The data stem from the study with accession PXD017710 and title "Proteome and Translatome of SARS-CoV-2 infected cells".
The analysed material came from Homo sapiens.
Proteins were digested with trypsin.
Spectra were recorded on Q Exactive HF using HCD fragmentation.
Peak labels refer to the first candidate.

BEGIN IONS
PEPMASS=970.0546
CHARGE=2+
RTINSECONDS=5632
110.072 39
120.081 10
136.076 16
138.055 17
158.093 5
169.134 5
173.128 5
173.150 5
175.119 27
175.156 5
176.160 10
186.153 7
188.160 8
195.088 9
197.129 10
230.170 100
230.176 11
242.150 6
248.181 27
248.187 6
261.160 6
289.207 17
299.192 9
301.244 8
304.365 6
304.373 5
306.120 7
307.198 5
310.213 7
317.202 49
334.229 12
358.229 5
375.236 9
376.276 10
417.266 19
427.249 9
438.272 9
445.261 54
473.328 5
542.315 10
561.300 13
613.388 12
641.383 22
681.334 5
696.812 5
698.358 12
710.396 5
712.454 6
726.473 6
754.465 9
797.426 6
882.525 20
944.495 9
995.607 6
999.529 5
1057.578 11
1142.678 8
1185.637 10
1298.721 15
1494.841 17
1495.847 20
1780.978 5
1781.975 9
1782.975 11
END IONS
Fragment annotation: y1 = 175.119, y3 = 375.236, y5 = 561.300, y6 = 698.358, y7 = 797.426, y8 = 944.495, y9 = 1057.578, y10 = 1185.637, y11 = 1298.721, y13 = 1494.841, b1 = 317.202, b2 = 445.261, b3 = 542.315, b4 = 641.383, b5 = 754.465, b6 = 882.525, b7 = 995.607, b8 = 1142.678, y1-17 = 158.093, y6-17 = 681.334, b2-18 = 427.249, a1 = 289.207, a2 = 417.266, a4 = 613.388, a5 = 726.473, internal-PV-28 = 169.134, internal-HG = 195.088, internal-PV = 197.129, internal-LQ = 242.150, internal-IF = 261.160, internal-PVL = 310.213, internal-QPVL = 438.272, imm(H) = 110.072, imm(F) = 120.081, whole tag = 230.170, y13 iso1 = 1495.847
Assignment: (tmt)-SQPVLQIFVHGESLR
How sure: firm
PTMs: a TMT 6/10/11-plex tag on the N-terminus
Formula: C85[13C]4H144N23[15N]O24
Intensity explained: 72%
Protein match: Long-chain-fatty-acid--CoA ligase 5 (ACSL5, Q9ULC5)
Residues: 565-579
Measured neutral mass: 1938.095 Da
Order not fixed by the main ion series: G11-E12, S13-L14